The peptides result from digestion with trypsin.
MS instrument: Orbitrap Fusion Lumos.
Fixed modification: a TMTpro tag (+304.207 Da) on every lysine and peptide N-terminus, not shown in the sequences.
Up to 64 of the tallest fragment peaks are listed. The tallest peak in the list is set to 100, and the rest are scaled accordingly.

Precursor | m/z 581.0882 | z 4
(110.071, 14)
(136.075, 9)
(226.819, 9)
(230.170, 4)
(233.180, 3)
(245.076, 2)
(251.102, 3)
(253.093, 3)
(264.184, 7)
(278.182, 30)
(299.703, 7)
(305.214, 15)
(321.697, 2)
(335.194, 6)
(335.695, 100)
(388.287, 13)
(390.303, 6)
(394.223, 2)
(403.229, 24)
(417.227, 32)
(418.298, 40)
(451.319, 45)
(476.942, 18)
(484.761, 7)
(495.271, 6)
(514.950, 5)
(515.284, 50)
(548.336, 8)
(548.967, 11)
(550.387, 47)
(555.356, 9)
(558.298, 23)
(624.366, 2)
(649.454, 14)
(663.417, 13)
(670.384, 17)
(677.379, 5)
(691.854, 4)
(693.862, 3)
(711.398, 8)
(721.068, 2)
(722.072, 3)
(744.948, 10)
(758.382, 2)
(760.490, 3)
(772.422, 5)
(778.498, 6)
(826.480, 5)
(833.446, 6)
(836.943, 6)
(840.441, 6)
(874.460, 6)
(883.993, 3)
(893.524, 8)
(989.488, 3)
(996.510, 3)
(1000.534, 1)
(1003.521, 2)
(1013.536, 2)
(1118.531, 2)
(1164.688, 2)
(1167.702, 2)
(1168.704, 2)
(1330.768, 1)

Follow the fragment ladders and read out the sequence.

The precursor m/z of 581.0882 at charge 4+ translates to a neutral mass of 2320.324 Da.

Series: y; read from: C-terminus; start: water plus a proton (19.018):
y1 451.319: +432.301 = K(+304.21)
y2 550.387: +99.068 = V
y3 649.454: +99.067 = V
y4 778.498: +129.044 = E
y5 893.524: +115.026 = D
From the final y ion to the full peptide (MH+): 1427.81 = a gap, left open

b series read N-terminus first; origin at a proton (1.007):
b1 418.298: +417.291 = L/I with the terminal +304.21
b2 555.356: +137.058 = H
b3 670.384: +115.028 = D
b4 833.446: +163.062 = Y
b5 996.510: +163.064 = Y

Given the precursor mass, the b ion at 996.510 and the y ion at 893.524 break bonds that are 432.30 apart: K(+304.21)

The match is the peptide LHDYYKDEVVK. Its calculated mass is 2320.325 Da. Caveat: nothing in these steps tells L from I.

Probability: 99%
Explained peaks: 451.32 is y1, 550.39 is y2, 649.45 is y3, 778.50 is y4, 893.52 is y5, 663.42 is y6^2+, 744.95 is y7^2+, 826.48 is y8^2+, 883.99 is y9^2+, 418.30 is b1, 555.36 is b2, 278.18 is b2^2+, 670.38 is b3, 335.70 is b3^2+, 833.45 is b4, 417.23 is b4^2+, 996.51 is b5, 476.94 is b6^3+, 772.42 is b7^2+, 515.28 is b7^3+, 836.94 is b8^2+, 558.30 is b8^3+, 760.49 is y4-H2O, 390.30 is a1, 245.08 is int. DE, 253.09 is int. HD, 548.34 is int. KD, 677.38 is int. KDE, 711.40 is int. YKD, 840.44 is int. YKDE, 874.46 is int. DYYK, 110.07 is immonium H, 136.08 is immonium Y, 305.21 is whole tag